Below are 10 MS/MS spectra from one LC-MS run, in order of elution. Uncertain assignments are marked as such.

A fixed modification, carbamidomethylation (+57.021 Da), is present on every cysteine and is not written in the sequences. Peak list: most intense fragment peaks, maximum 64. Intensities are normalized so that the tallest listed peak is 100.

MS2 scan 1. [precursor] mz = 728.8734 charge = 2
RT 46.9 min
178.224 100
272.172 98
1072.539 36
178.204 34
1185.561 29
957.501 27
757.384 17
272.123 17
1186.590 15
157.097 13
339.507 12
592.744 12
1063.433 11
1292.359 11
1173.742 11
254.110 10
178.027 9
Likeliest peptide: SPSIDSIQK(gg)DPR
Confidence in the match: 0.90
Precursor error: +0.3 ppm | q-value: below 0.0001 | Measured neutral mass: 1455.732 Da
Marked peaks: 272.172 -> y2, 1072.539 -> y8, 1185.561 -> b10, 957.501 -> y7, 757.384 -> y5, 272.123 -> b3, 157.097 -> a2, 254.110 -> b3-H2O

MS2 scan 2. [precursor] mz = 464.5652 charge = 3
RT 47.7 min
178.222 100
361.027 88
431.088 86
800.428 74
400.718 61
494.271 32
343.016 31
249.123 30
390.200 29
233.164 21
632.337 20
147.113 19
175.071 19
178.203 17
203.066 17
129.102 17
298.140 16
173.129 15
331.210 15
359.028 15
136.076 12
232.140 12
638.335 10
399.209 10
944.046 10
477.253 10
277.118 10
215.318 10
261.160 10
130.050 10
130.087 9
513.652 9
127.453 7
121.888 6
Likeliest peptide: DSIFEPAK(gg)GGEK
Confidence in the match: 0.90
Precursor error: +0.7 ppm | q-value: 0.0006 | Measured neutral mass: 1390.674 Da
Marked peaks: 800.428 -> y7, 400.718 -> y7(2+), 390.200 -> y4, 632.337 -> y5, 147.113 -> y1, 175.071 -> a2, 203.066 -> b2, 129.102 -> y1-H2O, 298.140 -> b3-H2O, 130.087 -> y1-NH3

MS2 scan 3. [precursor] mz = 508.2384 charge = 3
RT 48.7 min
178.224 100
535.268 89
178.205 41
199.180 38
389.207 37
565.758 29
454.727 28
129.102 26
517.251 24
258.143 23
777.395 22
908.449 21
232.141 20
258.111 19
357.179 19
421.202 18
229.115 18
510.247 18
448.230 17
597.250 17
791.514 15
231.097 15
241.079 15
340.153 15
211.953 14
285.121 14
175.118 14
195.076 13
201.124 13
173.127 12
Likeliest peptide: EEVEQMK(gg)SCLR
Confidence in the match: 0.99
Precursor error: +1.2 ppm | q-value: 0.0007 | Measured neutral mass: 1521.693 Da
Marked peaks: 535.268 -> y4, 389.207 -> y5(2+), 454.727 -> y6(2+), 517.251 -> y4-H2O, 777.395 -> y5, 908.449 -> y6, 258.111 -> EQ internal, 357.179 -> VEQ internal, 510.247 -> y7-NH3(2+), 448.230 -> y3, 597.250 -> b5-H2O, 231.097 -> a2, 241.079 -> b2-H2O, 340.153 -> b3-H2O, 175.118 -> y1

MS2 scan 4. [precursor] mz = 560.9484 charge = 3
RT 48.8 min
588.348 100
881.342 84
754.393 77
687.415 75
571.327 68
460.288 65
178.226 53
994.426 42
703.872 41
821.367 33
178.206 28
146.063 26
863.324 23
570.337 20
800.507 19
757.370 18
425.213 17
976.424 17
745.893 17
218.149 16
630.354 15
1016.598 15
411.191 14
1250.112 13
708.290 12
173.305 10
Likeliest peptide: (ac)-MTM(ox)DKSELVQK(gg)AK
Confidence in the match: 0.95
Precursor error: +0.7 ppm | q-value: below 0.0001 | Measured neutral mass: 1679.823 Da
Marked peaks: 588.348 -> y4, 881.342 -> b7, 754.393 -> y12(2+), 687.415 -> y5, 571.327 -> y4-NH3, 460.288 -> y3, 994.426 -> b8, 703.872 -> y11(2+), 146.063 -> a1, 863.324 -> b7-H2O, 570.337 -> y4-H2O, 800.507 -> y6, 976.424 -> b8-H2O, 218.149 -> y2, 630.354 -> y10(2+)

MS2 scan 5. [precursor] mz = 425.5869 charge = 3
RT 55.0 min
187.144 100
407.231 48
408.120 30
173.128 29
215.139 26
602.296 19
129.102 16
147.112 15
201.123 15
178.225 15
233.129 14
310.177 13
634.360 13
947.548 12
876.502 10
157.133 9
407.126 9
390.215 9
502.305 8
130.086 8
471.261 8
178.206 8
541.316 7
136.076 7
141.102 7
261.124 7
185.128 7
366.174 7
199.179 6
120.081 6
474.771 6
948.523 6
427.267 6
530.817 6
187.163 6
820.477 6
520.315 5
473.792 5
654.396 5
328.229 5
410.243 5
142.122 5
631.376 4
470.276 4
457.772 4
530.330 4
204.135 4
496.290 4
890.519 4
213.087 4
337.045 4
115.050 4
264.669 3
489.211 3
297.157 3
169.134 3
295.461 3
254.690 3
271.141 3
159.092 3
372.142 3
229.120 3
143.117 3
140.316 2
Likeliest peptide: TLLAK(gg)NLPYK
Confidence in the match: 0.99
Precursor error: -0.4 ppm | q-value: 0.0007 | Measured neutral mass: 1273.739 Da
Marked peaks: 187.144 -> a2, 407.231 -> y3, 215.139 -> b2, 129.102 -> y1-H2O, 147.112 -> y1, 233.129 -> PY-CO internal, 310.177 -> y2, 634.360 -> y5, 947.548 -> y7, 876.502 -> y6, 157.133 -> LA-CO internal, 502.305 -> y4-H2O, 130.086 -> y1-NH3, 541.316 -> LAK(gg)N internal, 136.076 -> imm(Y), 261.124 -> PY internal, 185.128 -> LA internal, 474.771 -> b8-NH3(2+), 427.267 -> LAK(gg) internal, 530.817 -> y8(2+), 520.315 -> y4, 328.229 -> b3, 470.276 -> K(gg)NL internal

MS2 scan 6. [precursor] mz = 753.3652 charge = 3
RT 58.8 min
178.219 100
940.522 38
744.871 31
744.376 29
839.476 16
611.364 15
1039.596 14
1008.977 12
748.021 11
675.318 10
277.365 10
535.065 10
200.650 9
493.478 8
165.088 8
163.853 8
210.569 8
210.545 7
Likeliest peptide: K(gg)PTDGASSSNCVTDISHLVR
Confidence in the match: 0.90
Precursor error: -0.9 ppm | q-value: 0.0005 | Measured neutral mass: 2257.074 Da
Marked peaks: 940.522 -> y8, 744.871 -> y13(2+) iso1, 744.376 -> y13(2+), 839.476 -> y7, 611.364 -> y5, 1039.596 -> y9

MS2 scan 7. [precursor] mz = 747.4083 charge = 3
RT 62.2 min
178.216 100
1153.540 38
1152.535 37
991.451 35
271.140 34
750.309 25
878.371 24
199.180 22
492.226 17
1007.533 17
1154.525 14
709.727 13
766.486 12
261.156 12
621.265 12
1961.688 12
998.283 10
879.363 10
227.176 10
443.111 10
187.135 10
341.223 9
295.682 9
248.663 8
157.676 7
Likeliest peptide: LLNQKPLSLK(gg)LQEEGMER
Confidence in the match: 0.80
Other contenders: LLNQK(gg)PLSLKLQEEGMER 0.10
Same sequence; the site is what is uncertain.
Measured neutral mass: 2239.203 Da
Marked peaks for the first candidate: 991.451 -> y8, 750.309 -> y6, 878.371 -> y7, 199.180 -> a2, 492.226 -> y4, 1007.533 -> y16(2+), 766.486 -> PLSLK(gg)L internal, 621.265 -> y5, 227.176 -> b2, 341.223 -> b3

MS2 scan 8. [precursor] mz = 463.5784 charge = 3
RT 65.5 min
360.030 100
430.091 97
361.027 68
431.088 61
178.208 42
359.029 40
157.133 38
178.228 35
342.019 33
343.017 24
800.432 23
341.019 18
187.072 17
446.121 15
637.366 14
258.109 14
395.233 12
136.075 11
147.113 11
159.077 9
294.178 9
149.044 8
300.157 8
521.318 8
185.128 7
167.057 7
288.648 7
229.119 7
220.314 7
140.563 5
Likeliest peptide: ALDAAFYK(gg)TFK
Confidence in the match: 0.98
Precursor error: -0.2 ppm | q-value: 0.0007 | Measured neutral mass: 1387.713 Da
Marked peaks: 157.133 -> a2, 800.432 -> y5, 637.366 -> y4, 395.233 -> y3, 136.075 -> imm(Y), 147.113 -> y1, 294.178 -> y2, 300.157 -> b3, 185.128 -> b2

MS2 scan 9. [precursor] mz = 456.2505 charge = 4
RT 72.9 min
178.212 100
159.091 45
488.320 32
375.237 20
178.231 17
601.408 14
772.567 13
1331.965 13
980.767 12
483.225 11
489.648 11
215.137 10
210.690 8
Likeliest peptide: K(gg)CPHSTPLWLLLSR
Confidence in the match: 0.60
Measured neutral mass: 1820.973 Da
Marked peaks: 159.091 -> imm(W), 488.320 -> y4, 375.237 -> y3, 601.408 -> y5

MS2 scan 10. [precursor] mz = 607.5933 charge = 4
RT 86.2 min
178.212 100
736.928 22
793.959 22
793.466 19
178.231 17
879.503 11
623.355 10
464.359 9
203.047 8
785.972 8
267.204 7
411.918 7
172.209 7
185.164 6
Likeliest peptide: WELIQTALLNK(gg)FTRPQNLK
Confidence in the match: 0.55
Other contenders: WELIQTALLNKFTRPQNLK(gg) 0.05
Same sequence; the site is what is uncertain.
Measured neutral mass: 2426.344 Da
Marked peaks for the first candidate: 736.928 -> y11(2+), 793.466 -> y12(2+), 879.503 -> y14(2+), 623.355 -> y9(2+)

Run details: The sample originates from Homo sapiens. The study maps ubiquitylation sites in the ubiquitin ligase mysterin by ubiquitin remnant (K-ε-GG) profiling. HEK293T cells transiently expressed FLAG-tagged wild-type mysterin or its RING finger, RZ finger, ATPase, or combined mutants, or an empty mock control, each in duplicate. Conditions of this sample: strain: HEK293T; material: cells; extract: K-ε-GG ubiquitin remnant peptide enrichment. enzyme=trypsin. Spectra were acquired by HCD fragmentation; the instrument was Orbitrap Fusion Lumos.